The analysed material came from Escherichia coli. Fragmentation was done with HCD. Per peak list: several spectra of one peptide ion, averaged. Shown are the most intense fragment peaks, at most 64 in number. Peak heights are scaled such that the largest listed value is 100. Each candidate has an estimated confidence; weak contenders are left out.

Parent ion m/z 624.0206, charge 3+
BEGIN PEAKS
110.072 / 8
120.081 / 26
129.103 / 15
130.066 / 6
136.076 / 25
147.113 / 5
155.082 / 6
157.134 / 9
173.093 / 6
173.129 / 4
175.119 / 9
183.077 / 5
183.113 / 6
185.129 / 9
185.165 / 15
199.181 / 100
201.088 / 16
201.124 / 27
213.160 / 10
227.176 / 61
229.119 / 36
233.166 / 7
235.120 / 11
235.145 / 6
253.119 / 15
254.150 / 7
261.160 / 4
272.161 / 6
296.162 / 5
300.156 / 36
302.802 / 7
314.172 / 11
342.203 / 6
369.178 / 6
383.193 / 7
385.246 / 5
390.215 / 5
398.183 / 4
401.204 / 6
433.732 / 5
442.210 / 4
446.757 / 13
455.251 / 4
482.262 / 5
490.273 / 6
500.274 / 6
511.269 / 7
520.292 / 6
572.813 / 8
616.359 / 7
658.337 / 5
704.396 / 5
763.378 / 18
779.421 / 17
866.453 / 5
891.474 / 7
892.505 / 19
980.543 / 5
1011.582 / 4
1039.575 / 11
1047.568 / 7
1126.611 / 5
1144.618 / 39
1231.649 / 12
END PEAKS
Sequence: ILVEALSPGVKPHYLFS (confidence 0.90)
Source protein: 2-oxo-tetronate isomerase (otnI, Q46891)
Position in protein: 140-156
Explained peaks: 110.072 imm(H); 120.081 imm(F); 136.076 imm(Y); 155.082 internal PG; 157.134 internal AL-CO; 173.093 internal EA-CO; 173.129 internal LS-CO; 183.077 internal EA-H2O; 183.113 internal LS-H2O; 185.129 internal AL; 185.165 internal LV-CO; 199.181 a2; 201.088 internal EA; 201.124 internal LS; 213.160 internal LV; 227.176 b2; 229.119 internal VE; 233.166 internal LF-CO; 235.120 internal PH; 253.119 y2; 254.150 internal PGV; 261.160 internal LF; 272.161 internal ALS; 296.162 internal EAL-H2O; 300.156 internal VEA; 314.172 internal EAL; 342.203 internal LVE; 398.183 internal PHY; 401.204 internal EALS; 511.269 internal PHYL; 572.813 y10++; 616.359 internal PGVKPH; 658.337 internal PHYLF; 763.378 y6; 891.474 y7; 1047.568 y9; 1126.611 y10-H2O; 1144.618 y10; 1231.649 y11